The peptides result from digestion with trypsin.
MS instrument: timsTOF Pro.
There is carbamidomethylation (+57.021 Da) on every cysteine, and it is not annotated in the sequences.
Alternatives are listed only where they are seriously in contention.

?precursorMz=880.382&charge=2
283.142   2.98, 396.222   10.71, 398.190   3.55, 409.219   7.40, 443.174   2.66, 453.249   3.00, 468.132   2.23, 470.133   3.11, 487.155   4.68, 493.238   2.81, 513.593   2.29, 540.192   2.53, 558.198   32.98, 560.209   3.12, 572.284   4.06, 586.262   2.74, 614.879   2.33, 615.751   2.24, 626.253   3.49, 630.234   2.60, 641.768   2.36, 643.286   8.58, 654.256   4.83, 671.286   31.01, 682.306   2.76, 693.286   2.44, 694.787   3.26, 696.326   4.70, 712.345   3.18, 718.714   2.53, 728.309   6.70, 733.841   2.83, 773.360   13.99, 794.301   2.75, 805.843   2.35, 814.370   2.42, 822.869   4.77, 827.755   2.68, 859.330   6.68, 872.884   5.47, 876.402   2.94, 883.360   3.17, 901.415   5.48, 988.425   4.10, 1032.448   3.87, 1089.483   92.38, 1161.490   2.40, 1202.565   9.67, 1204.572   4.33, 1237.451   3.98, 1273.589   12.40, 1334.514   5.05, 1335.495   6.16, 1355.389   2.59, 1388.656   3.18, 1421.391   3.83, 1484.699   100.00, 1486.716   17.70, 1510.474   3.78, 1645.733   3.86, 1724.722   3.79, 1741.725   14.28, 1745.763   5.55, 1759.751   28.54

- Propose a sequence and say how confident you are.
  DCPNAIGMQSNYAYR 99%

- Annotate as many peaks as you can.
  {"409.22": "y3", "572.28": "y4", "773.36": "y6", "901.42": "y7", "1032.45": "y8", "1089.48": "y9", "1202.57": "y10", "1273.59": "y11", "1484.70": "y13", "822.87": "y14++", "487.16": "b4", "558.20": "b5", "671.29": "b6", "728.31": "b7", "859.33": "b8", "733.84": "y13-H2O++", "470.13": "b4-NH3", "540.19": "b5-H2O", "654.26": "b6-NH3", "1334.51": "b12-NH3", "643.29": "a6", "1759.75": "p", "283.14": "internal PNA", "396.22": "internal PNAI", "443.17": "internal CPNA", "453.25": "internal PNAIG"}

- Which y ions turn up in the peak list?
  y3, y4, y6, y7, y8, y9, y10, y11, y13 and y14.

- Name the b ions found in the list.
  b4, b5, b6, b7 and b8.

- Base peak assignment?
  Ion y13 is the peak at m/z 1484.699: the last 13 residues (PNAIGMQSNYAYR), charge 1+.

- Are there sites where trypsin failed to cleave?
  No site was missed.